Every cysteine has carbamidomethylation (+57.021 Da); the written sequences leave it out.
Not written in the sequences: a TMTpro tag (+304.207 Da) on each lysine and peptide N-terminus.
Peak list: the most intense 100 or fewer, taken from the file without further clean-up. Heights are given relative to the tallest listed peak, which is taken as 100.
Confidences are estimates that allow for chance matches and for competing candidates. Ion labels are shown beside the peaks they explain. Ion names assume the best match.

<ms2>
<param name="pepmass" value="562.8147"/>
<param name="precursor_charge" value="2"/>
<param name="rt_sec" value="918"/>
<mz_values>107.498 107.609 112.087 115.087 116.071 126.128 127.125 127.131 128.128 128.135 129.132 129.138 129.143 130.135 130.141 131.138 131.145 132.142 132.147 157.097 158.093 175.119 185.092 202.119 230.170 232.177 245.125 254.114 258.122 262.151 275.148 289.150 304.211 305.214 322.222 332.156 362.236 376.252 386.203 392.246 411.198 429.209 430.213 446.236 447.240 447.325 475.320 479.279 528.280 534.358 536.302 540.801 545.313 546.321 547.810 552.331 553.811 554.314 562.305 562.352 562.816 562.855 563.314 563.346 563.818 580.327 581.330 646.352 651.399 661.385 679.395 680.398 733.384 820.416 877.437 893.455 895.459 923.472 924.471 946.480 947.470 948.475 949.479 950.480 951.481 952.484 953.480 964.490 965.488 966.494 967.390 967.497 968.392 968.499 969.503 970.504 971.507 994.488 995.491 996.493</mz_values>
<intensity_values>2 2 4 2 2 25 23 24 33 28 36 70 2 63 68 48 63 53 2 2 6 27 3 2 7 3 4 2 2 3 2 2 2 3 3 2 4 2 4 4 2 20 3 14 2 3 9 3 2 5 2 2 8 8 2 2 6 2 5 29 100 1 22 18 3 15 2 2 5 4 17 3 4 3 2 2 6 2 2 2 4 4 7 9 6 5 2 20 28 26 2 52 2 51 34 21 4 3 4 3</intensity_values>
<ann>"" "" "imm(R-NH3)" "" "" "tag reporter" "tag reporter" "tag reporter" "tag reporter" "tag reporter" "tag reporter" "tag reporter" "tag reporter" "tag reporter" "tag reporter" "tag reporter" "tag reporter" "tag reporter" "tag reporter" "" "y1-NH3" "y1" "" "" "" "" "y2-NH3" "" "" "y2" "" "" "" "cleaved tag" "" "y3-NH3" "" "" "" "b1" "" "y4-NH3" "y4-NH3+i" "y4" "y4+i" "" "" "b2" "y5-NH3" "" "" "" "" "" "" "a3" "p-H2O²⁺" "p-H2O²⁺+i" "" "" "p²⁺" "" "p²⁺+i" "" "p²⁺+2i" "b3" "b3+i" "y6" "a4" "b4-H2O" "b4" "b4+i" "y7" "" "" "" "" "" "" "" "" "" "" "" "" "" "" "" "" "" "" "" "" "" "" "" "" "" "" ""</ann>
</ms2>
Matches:
- SSTVPSSR [firm, 99%]
Mods: only the fixed ones; Theoretical neutral mass: 1123.6158 Da; Matched intensity: 65%; Cleavages seen: 6 of 7; Measured neutral mass: 1123.615 Da; Order taken from the database: P5-S6

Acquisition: The specimen is from Arabidopsis thaliana. Sample conditions: material: seedlings; medium: MS solid medium. Protease used: trypsin. Note that the data were acquired on Q Exactive HF with HCD fragmentation.